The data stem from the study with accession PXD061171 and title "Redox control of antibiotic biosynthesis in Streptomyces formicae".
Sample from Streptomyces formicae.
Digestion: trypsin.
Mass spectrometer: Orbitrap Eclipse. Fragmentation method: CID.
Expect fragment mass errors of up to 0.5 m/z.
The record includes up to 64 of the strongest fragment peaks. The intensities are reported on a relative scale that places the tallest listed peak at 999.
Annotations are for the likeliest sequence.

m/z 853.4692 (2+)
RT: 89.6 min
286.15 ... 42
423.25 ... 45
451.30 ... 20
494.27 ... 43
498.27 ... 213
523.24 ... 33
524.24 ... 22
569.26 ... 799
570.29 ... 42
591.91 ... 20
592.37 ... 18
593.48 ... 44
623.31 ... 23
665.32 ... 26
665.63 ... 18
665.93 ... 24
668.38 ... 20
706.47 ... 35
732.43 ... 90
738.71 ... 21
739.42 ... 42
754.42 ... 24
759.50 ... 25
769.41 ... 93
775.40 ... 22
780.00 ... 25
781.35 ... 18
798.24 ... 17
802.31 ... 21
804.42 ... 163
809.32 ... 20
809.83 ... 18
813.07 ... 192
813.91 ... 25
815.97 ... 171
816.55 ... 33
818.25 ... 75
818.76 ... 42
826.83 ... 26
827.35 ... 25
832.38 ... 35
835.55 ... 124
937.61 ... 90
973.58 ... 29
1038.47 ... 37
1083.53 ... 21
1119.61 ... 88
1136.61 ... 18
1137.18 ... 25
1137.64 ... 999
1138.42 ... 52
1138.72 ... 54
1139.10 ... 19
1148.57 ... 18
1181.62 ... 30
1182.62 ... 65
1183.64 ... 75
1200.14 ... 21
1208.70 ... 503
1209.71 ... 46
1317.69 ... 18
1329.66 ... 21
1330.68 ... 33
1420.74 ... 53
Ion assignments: y3 at 286.15, y5 at 498.27, y6 at 569.26, y6 iso1 at 570.29, y7 at 668.38, y8 at 769.41, b6 at 937.61, b7 at 1038.47, b8-H2O at 1119.61, b8 at 1137.64, b9 at 1208.70, b9 iso1 at 1209.71, b11 at 1420.74
Leading candidate: (+304.21)-LAEYGVTVAPDPLG (90%)
Mods: a TMTpro tag on the N-terminus; Chemical formula: C72[13C]7H125N15[15N]2O24; Monoisotopic mass: 1704.9259 Da; Precursor error: -1.2 ppm; Bonds covered: 5 of 13; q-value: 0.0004; Precursor neutral mass: 1704.924 Da